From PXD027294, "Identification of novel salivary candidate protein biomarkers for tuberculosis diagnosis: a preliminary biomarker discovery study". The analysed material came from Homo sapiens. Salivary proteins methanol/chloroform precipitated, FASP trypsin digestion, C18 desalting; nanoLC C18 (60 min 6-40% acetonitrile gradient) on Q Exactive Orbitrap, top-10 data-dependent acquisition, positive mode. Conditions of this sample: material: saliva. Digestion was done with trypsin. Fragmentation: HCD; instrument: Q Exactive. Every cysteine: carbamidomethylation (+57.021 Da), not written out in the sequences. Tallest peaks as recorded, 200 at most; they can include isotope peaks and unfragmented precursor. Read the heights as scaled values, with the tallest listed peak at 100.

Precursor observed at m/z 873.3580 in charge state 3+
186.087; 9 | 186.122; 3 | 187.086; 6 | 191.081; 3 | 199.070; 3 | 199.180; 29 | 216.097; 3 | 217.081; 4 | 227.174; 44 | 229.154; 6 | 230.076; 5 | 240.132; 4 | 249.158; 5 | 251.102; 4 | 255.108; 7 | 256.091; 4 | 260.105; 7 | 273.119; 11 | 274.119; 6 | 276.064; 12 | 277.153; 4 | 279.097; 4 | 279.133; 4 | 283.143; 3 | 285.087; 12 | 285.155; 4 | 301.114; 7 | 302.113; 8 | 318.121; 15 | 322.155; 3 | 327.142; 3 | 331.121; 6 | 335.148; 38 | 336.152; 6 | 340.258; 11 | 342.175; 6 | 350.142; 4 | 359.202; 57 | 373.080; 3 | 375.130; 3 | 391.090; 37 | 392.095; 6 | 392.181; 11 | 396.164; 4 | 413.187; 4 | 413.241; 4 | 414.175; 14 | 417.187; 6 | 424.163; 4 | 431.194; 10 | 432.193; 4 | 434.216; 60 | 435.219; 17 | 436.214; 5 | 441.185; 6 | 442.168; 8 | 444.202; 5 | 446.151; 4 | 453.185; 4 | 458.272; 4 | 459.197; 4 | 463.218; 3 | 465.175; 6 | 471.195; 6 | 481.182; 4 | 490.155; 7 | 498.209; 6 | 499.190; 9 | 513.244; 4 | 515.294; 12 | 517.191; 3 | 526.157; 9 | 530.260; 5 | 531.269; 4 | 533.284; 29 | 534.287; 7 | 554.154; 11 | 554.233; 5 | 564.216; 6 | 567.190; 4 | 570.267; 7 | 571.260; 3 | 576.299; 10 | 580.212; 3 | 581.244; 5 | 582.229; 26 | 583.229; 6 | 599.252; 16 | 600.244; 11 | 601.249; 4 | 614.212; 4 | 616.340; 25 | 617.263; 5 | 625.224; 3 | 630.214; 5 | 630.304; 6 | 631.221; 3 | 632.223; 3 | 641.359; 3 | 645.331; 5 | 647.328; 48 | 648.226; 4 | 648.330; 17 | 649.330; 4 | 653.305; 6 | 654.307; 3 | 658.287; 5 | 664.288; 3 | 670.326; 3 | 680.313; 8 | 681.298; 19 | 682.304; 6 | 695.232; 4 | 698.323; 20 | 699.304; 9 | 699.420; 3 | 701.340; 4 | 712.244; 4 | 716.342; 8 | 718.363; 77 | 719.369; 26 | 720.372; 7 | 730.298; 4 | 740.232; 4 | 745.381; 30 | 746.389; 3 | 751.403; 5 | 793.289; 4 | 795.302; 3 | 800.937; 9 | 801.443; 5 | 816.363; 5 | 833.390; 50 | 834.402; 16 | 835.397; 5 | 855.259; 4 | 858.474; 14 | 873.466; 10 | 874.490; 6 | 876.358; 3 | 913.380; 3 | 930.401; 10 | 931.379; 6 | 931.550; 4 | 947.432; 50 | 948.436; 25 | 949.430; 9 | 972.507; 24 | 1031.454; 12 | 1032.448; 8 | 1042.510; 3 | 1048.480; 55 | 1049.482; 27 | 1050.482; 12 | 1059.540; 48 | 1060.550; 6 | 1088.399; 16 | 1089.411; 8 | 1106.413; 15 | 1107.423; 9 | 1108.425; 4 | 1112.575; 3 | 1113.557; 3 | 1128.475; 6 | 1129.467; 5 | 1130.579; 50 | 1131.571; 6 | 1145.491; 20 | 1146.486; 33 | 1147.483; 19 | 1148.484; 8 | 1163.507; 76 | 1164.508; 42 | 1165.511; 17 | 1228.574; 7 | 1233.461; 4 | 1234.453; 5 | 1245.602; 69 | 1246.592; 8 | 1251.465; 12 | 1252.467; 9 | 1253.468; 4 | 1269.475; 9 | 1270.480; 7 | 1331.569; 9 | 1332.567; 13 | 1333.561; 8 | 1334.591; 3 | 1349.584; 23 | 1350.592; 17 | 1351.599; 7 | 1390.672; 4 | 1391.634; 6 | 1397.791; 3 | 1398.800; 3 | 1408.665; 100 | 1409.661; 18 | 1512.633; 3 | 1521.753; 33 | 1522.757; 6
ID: QGSWGTVCDDYWDTNDANVVCR (very high, 99%)
Molecular formula: C109H156N32O40S2
Precursor mass error: -2.9 ppm
Bond coverage: 16 of 21
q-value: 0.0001
From protein: Scavenger receptor cysteine-rich domain-containing protein DMBT1 (DMBT1, Q9UGM3)
Protein positions: 1527-1548
Order not fixed by the main ion series: Q1-G2, G5-T6, V7-C8, C21-R22
Ion assignments:
335.148 → y2+
434.216 → y3+
533.284 → y4+
647.328 → y5+
718.363 → y6+
833.390 → y7+
947.432 → y8+
1048.480 → y9+
1163.507 → y10+
1349.584 → y11+
186.087 → b2+
273.119 → b3+
459.197 → b4+
617.263 → b6+
876.358 → b8+
1106.413 → b10+
1269.475 → b11+
318.121 → y2-NH3+
417.187 → y3-NH3+
630.304 → y5-NH3+
701.340 → y6-NH3+
816.363 → y7-NH3+
930.401 → y8-NH3+
1031.454 → y9-NH3+
1145.491 → y10-H2O+
1146.486 → y10-NH3+
1331.569 → y11-H2O+
1332.567 → y11-NH3+
255.108 → b3-H2O+
256.091 → b3-NH3+
441.185 → b4-H2O+
442.168 → b4-NH3+
498.209 → b5-H2O+
499.190 → b5-NH3+
599.252 → b6-H2O+
600.244 → b6-NH3+
698.323 → b7-H2O+
699.304 → b7-NH3+
1088.399 → b10-H2O+
1251.465 → b11-H2O+
199.070 → internal DT-H2O
216.097 → internal TN
217.081 → internal DT
230.076 → internal ND
251.102 → internal DY-CO
260.105 → internal VC
274.119 → internal SW
276.064 → internal CD
279.097 → internal DY
285.155 → internal ANV
301.114 → internal NDA
302.113 → internal WD
331.121 → internal DTN
375.130 → internal VCD
391.090 → internal CDD
446.151 → internal DTND
465.175 → internal DYW
490.155 → internal VCDD
554.154 → internal CDDY
336.152 → y2+ isotope
392.095 → internal CDD isotope
435.219 → y3+ isotope
534.287 → y4+ isotope
601.249 → b6-NH3+ isotope
648.330 → y5+ isotope
649.330 → y5+ 2nd isotope
719.369 → y6+ isotope
720.372 → y6+ 2nd isotope
948.436 → y8+ isotope
1032.448 → y9-NH3+ isotope
1049.482 → y9+ isotope
1050.482 → y9+ 2nd isotope
1089.411 → b10-H2O+ isotope
1107.423 → b10+ isotope
1108.425 → b10+ 2nd isotope
1147.483 → y10-NH3+ isotope
1148.484 → y10-NH3+ 2nd isotope
1164.508 → y10+ isotope
1165.511 → y10+ 2nd isotope
1252.467 → b11-H2O+ isotope
1253.468 → b11-H2O+ 2nd isotope
1270.480 → b11+ isotope
1333.561 → y11-NH3+ isotope
1350.592 → y11+ isotope
1351.599 → y11+ 2nd isotope